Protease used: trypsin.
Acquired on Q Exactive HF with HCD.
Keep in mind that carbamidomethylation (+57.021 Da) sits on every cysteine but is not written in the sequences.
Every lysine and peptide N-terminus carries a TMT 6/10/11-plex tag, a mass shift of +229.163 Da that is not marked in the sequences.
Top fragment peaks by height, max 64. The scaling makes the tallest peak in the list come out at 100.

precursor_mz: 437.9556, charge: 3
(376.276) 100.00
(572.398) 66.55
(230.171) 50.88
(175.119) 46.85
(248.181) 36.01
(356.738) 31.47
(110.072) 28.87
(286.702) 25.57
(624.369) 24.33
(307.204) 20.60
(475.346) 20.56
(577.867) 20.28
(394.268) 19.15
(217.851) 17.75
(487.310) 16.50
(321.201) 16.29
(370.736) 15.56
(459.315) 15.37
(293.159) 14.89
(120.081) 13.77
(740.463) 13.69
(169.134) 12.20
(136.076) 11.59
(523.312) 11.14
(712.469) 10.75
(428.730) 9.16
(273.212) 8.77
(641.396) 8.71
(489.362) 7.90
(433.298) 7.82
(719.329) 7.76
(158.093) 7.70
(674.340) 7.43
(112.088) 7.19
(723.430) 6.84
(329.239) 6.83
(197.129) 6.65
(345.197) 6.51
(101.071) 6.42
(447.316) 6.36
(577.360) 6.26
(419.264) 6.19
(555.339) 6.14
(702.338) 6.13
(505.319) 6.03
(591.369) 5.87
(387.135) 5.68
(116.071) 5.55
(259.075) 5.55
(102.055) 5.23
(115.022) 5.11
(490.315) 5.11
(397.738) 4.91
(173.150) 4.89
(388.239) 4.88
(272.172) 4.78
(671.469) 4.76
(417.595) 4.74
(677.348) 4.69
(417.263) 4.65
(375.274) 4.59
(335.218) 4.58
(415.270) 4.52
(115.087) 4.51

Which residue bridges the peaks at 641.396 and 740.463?
The gap comes to 99.067. The residue that fits is valine (V), residue mass 99.068.

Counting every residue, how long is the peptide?
The peptide has 8 residues.

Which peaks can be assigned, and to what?
m/z 376.276: y1
m/z 475.346: y2
m/z 572.398: y3
m/z 286.702: y3^2
m/z 671.469: y4
m/z 415.270: y6^2
m/z 641.396: b4
m/z 321.201: b4^2
m/z 740.463: b5
m/z 370.736: b5^2
m/z 419.264: b6^2
m/z 624.369: b4-NH3
m/z 723.430: b5-NH3
m/z 712.469: a5
m/z 112.088: imm. R-NH3
m/z 230.171: intact tag

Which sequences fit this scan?
RPSAVPVK (99%)

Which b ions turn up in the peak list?
b4, b5 and b6.

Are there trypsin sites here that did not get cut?
Zero missed sites.

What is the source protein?
Cytoskeleton-associated protein 5 (Ckap5, A0A8I6ALB1), residues 1426 to 1433.